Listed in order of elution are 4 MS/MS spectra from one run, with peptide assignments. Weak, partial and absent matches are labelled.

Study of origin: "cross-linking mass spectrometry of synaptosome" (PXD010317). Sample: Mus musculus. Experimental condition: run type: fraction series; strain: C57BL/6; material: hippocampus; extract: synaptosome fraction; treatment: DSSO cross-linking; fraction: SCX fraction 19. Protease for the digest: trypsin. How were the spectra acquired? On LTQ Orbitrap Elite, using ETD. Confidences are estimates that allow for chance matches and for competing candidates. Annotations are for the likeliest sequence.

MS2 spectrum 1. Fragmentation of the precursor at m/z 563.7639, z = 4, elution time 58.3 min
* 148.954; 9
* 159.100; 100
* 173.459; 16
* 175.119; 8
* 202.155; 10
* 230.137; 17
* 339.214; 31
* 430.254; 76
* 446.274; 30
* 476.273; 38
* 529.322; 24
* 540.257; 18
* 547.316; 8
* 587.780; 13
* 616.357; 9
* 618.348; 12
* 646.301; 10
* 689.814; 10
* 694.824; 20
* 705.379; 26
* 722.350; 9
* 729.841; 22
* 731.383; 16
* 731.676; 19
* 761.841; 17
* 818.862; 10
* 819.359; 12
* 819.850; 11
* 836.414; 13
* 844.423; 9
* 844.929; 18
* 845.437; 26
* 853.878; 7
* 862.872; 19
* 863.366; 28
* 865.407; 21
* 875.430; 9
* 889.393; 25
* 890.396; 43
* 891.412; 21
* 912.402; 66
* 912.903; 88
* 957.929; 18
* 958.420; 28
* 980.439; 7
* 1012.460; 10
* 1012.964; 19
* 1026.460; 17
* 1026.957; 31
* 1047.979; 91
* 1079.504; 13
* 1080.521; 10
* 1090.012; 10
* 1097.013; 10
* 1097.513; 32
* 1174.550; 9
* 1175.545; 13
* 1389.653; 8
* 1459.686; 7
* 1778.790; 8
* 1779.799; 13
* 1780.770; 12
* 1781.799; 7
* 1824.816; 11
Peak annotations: none made
Match: none found

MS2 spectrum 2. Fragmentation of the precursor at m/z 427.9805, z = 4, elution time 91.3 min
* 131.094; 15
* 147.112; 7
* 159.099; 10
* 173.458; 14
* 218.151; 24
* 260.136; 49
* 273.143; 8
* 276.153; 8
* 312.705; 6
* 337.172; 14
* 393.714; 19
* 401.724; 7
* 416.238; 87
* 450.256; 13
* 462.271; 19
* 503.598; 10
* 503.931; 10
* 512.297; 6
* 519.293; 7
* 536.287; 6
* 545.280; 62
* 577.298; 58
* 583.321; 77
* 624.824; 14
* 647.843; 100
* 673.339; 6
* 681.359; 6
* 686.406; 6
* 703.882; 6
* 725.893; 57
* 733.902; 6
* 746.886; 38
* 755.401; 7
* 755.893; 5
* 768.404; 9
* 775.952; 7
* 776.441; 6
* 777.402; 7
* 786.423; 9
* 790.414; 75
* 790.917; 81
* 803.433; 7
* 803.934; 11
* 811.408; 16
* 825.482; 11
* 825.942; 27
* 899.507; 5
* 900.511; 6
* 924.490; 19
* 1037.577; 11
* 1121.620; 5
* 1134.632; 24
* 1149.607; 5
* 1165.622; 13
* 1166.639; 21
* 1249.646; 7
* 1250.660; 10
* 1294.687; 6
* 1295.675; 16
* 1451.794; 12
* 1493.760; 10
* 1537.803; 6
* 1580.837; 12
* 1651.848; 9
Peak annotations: 147.112 y1 | 276.153 y2 | 1166.639 y10 | 131.094 z1 | 260.136 z2 | 416.238 z3 | 681.359 z6 | 900.511 c9 | 1294.687 c13 | 647.843 c13++ | 725.893 c14++ | 790.414 c15++ | 811.408 z7+H | 1295.675 z12+H | 790.917 c15++ M+1
Match: LEGVGSLAREAGHREK [0.80]

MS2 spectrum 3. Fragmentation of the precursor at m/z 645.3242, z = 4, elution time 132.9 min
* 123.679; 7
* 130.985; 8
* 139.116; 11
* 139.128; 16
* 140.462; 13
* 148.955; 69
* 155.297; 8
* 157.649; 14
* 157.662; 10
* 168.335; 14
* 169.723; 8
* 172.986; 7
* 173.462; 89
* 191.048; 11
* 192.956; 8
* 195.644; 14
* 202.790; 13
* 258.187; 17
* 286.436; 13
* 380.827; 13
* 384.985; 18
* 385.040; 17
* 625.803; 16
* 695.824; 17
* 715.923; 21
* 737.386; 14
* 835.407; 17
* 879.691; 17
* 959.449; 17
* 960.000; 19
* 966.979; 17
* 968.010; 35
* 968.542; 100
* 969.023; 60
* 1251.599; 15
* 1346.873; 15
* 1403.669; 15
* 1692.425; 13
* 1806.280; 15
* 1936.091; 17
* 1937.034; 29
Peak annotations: none made
Match: unassigned

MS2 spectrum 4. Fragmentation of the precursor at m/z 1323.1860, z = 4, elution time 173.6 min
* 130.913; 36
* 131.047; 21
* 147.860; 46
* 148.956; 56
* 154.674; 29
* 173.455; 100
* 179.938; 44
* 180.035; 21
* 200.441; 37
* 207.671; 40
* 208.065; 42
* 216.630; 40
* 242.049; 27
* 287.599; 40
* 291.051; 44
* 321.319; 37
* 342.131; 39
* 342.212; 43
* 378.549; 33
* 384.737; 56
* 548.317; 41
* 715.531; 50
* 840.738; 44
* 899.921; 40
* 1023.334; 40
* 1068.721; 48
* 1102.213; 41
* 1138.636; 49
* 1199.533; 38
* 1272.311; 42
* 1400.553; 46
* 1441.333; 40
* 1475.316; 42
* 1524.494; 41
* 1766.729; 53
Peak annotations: none made
Match: unknown